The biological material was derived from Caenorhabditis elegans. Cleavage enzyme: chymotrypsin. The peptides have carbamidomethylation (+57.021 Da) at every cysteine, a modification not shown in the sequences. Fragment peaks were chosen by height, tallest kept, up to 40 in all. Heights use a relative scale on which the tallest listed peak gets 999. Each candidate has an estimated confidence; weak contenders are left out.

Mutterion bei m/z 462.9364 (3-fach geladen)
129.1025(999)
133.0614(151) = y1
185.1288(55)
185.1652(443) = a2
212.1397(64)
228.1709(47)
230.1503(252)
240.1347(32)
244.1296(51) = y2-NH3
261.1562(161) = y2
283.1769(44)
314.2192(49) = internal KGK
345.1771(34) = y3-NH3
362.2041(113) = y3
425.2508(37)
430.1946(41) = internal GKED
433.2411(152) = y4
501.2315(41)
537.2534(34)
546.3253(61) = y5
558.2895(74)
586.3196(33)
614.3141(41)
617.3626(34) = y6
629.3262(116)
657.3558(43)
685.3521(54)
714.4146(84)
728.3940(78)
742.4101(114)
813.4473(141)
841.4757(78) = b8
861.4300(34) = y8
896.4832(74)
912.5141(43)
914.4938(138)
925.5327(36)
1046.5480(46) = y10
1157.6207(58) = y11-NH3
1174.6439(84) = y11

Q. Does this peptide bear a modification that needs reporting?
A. No, none.

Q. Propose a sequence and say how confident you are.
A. IVKGKEDALATKN, very strong, 99%

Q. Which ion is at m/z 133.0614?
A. At m/z 133.0614 the ion is y1, which denotes the last residue (N), charge 1+.